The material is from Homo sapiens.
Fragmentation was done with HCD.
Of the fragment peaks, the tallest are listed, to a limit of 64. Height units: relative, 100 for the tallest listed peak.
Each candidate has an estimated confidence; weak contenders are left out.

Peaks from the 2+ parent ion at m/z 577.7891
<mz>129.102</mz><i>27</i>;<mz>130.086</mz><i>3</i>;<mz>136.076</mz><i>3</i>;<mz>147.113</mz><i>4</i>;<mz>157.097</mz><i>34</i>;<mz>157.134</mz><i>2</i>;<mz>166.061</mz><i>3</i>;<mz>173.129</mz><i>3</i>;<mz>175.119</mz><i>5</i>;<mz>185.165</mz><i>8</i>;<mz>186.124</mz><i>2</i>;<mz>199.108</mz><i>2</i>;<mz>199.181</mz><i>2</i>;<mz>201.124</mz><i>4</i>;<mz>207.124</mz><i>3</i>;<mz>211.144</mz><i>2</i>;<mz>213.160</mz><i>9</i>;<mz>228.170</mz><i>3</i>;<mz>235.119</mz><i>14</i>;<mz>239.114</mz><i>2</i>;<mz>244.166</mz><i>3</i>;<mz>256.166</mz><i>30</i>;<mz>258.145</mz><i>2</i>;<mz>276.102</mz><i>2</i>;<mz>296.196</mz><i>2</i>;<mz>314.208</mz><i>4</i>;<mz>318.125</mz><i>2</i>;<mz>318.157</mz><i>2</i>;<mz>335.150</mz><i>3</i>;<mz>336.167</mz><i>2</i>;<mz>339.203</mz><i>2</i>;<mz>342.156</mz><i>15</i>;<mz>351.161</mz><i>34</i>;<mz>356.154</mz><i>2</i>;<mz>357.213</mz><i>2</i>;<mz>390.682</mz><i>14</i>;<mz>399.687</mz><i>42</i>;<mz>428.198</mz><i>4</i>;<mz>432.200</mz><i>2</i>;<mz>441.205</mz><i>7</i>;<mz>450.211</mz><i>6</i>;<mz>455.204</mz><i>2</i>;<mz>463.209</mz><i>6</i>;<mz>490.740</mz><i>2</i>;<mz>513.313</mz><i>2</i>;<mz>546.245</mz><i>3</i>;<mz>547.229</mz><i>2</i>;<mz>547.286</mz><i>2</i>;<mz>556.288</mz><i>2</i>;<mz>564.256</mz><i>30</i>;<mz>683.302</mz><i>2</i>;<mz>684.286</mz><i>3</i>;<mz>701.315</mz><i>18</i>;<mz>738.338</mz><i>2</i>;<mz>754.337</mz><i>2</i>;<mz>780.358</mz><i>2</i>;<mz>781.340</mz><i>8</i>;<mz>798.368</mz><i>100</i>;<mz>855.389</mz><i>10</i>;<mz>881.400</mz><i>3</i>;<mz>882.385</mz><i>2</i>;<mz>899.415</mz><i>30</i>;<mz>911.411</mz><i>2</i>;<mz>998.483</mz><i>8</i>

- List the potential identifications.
  [+43.0058]-LVTPHTQC[+57.0215]R (prob. 99%)

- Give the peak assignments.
  a1 at 129.102, b1 at 157.097, internal-VT-CO at 173.129, y1 at 175.119, internal-TP at 199.108, internal-VT at 201.124, internal-PH-CO at 207.124, a2 at 228.170, internal-PH at 235.119, internal-HT at 239.114, b2 at 256.166, y2-NH3 at 318.125, internal-TPH-H2O at 318.157, y2 at 335.150, internal-TPH at 336.167, b3-H2O at 339.203, y5-H2O++ at 342.156, y5++ at 351.161, b3 at 357.213, y6-H2O++ at 390.682, y6++ at 399.687, y7-H2O++ at 441.205, y7++ at 450.211, y3 at 463.209, y4-H2O at 546.245, y4-NH3 at 547.229, y4 at 564.256, y5-H2O at 683.302, y5-NH3 at 684.286, y5 at 701.315, y6-H2O at 780.358, y6-NH3 at 781.340, y6 at 798.368, y7-H2O at 881.400, y7-NH3 at 882.385, y7 at 899.415, y8 at 998.483

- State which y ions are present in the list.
  y1, y2, y3, y4, y5, y6, y7 and y8.

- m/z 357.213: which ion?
  The peak at m/z 357.213 belongs to b3, i.e. the first 3 residues (LVT), charge 1+.

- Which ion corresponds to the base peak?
  The peak at m/z 798.368 is the ion y6, which here means the last 6 residues (PHTQCR), charge 1+.

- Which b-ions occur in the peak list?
  b1, b2 and b3.